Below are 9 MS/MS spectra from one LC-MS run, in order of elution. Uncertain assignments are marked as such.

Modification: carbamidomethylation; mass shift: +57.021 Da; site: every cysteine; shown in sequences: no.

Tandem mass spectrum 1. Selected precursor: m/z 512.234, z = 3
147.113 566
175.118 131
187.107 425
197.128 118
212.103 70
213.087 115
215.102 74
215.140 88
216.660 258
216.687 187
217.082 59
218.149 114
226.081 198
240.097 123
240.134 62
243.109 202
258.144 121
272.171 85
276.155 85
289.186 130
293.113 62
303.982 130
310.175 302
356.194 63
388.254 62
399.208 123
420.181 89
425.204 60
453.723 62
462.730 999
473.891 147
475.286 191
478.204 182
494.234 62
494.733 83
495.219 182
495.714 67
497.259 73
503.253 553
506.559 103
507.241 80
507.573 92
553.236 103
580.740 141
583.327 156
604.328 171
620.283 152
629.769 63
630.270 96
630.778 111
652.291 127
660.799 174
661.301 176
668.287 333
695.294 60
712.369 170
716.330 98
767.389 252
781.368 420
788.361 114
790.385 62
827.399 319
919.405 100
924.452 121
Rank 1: not identified
Measured neutral mass: 1533.680 Da

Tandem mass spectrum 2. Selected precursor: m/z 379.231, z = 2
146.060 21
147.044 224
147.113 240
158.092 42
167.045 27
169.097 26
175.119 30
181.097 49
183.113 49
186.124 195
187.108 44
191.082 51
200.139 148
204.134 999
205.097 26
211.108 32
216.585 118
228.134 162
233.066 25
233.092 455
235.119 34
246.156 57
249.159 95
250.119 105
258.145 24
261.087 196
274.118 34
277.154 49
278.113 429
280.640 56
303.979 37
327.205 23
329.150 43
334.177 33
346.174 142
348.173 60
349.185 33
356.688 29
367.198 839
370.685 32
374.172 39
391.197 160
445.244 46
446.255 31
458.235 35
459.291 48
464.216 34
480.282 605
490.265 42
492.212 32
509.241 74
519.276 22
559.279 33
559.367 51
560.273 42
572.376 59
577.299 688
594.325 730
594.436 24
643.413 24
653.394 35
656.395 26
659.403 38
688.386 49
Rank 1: not identified
Measured neutral mass: 756.447 Da

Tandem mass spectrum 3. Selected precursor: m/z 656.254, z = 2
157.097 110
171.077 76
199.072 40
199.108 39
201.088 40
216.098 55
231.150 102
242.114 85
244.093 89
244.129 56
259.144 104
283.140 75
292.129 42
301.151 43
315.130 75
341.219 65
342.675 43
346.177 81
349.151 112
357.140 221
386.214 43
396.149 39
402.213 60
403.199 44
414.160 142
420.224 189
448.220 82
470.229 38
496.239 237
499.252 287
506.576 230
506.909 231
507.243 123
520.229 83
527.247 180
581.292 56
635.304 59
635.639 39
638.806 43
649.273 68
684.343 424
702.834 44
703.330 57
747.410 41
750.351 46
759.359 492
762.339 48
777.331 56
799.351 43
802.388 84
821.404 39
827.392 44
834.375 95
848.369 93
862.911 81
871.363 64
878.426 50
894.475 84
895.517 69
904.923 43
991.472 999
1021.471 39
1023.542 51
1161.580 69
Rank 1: no confident match
Measured neutral mass: 1310.493 Da
Part of the spectrum fits: NEAIQAAHDAVAQEGQCR, 3+, precursor 656.64. Ions: b2 244.093, b3 315.130, y4 520.229, y5 649.273, y6 777.331, y7 848.369, b10 1021.471

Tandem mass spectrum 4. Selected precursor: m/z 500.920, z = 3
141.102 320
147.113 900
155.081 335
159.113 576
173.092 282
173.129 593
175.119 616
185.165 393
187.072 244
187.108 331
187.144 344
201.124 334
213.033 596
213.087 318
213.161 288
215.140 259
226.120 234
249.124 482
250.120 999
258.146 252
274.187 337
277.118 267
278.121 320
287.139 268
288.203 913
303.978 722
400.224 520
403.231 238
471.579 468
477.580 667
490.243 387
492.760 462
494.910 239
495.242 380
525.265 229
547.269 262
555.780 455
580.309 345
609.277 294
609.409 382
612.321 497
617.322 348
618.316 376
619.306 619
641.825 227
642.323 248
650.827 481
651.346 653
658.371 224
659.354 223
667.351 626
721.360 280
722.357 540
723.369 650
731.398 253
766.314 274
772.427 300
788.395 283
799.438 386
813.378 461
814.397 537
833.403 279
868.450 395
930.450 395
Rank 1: NYLNQHIENVEK
Probability: 90%
Alternative assignments: none close
Elemental formula: C65H101N19O22; Measured neutral mass: 1499.738 Da; Residues whose order the peaks leave open: N1-Y2, N4-Q5, E8-E11
Ion assignments: {"y1 +K": 147.113, "y5": 618.316, "y6 +I": 731.398, "y7 +H": 868.450, "y9²⁺ +NQ": 555.780, "y10²⁺ +L": 612.321, "y2-H2O": 258.146, "y8-NH3²⁺": 490.243, "y9-NH3²⁺": 547.269, "a2": 250.120, "precursor-H2O³⁺": 494.910, "precursor-NH3³⁺": 495.242}
Likely interfering peptide: QASFHPDVSEEVR, 3+, precursor 500.91. Ions: y1 175.119, y2 274.187, y3 403.231, y5 619.306, y7 833.403, y8 930.450

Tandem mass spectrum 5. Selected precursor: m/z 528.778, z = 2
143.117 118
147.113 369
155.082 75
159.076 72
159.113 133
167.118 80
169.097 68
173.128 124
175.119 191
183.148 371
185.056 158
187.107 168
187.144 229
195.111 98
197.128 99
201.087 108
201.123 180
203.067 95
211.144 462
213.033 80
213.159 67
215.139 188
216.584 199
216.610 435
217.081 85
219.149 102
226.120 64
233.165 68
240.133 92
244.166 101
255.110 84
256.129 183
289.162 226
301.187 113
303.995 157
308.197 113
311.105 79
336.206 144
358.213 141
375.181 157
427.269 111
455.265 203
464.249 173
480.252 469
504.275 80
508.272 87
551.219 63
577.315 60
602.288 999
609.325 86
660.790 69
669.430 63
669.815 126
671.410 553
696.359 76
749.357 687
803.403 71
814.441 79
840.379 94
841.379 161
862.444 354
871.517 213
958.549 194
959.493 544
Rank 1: no reliable match
Measured neutral mass: 1055.541 Da

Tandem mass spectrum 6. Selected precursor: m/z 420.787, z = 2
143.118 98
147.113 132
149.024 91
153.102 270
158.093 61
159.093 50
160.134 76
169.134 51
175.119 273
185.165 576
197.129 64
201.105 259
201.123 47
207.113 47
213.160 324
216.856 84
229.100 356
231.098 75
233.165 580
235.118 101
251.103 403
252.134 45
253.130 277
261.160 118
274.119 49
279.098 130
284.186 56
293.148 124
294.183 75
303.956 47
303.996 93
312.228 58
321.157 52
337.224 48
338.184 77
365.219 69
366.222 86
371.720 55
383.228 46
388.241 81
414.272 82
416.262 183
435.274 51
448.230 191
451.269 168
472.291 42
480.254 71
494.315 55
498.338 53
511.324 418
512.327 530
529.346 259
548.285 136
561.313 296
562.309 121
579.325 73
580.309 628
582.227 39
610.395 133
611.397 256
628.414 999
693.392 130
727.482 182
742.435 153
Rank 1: IVVLLQR
Probability: 75%
Alternative assignments: none close
Measured neutral mass: 839.559 Da
Ion assignments: {"y1 +R": 175.119, "y3 +LQ": 416.262, "y4 +L": 529.346, "y5 +V": 628.414, "y6 +V": 727.482, "b2 +IV": 213.160, "b3 +V": 312.228, "y1-NH3": 158.093, "a2": 185.165}

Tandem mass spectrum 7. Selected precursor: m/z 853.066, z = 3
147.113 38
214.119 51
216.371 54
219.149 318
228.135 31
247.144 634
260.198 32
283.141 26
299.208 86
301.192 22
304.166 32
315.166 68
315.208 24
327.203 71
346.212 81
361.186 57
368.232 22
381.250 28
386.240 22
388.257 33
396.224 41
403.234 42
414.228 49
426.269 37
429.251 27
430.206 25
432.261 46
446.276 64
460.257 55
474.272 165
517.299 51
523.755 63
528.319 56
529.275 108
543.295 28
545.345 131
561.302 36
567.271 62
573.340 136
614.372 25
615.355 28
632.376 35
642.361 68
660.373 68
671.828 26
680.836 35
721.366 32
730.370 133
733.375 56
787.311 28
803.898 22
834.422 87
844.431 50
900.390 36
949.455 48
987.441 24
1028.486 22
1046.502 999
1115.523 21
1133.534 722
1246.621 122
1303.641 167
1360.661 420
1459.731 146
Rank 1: none found
Measured neutral mass: 2556.176 Da
Part of the spectrum fits: VFVGGLSPDTSEEQIK, 2+, precursor 853.44. Ions: y1 147.113, b2 247.144, y2 260.198, b3 346.212, y3 388.257, b4 403.234, b5 460.257, y4 517.299, b6 573.340, b7 660.373, y6 733.375, y7 834.422, y9 1046.502, y10 1133.534, y11 1246.621, y12 1303.641, y13 1360.661, y14 1459.731

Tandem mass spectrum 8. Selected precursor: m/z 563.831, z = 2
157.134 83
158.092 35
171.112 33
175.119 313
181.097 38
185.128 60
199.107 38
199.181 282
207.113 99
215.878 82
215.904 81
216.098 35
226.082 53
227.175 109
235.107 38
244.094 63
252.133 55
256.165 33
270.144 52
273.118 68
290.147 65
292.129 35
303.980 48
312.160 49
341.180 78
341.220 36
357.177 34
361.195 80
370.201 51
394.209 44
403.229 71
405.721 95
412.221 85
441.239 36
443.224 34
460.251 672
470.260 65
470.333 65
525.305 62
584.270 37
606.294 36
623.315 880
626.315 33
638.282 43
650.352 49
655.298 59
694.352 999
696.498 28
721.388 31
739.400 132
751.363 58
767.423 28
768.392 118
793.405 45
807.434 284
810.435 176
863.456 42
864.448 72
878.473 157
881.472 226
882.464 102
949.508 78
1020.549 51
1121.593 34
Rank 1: TAPAALQVTVR
Probability: 45%
Alternative assignments: none close
Measured neutral mass: 1125.647 Da
Ion assignments: {"y1 +R": 175.119, "b3 +TAP": 270.144, "b4 +A": 341.180, "b5 +A": 412.221, "b6 +L": 525.305, "y1-NH3": 158.092, "b3-H2O": 252.133, "b5-H2O": 394.209}

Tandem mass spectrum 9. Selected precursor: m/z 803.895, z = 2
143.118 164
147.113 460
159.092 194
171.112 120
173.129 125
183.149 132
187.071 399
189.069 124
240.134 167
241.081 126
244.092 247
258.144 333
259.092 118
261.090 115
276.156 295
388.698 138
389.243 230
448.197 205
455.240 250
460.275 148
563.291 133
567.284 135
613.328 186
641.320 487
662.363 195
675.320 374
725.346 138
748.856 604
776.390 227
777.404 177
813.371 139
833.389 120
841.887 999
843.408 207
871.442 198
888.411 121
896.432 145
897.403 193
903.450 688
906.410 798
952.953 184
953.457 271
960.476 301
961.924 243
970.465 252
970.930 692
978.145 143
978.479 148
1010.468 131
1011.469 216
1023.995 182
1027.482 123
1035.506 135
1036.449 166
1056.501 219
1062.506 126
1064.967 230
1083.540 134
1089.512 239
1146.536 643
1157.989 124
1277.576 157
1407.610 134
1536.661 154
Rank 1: unknown
Measured neutral mass: 1605.775 Da

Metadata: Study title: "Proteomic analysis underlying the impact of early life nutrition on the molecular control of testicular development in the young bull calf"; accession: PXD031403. The sample originates from Bos taurus. Sample conditions: material: testes parenchyma. Digested with trypsin. Setup: Q Exactive, HCD.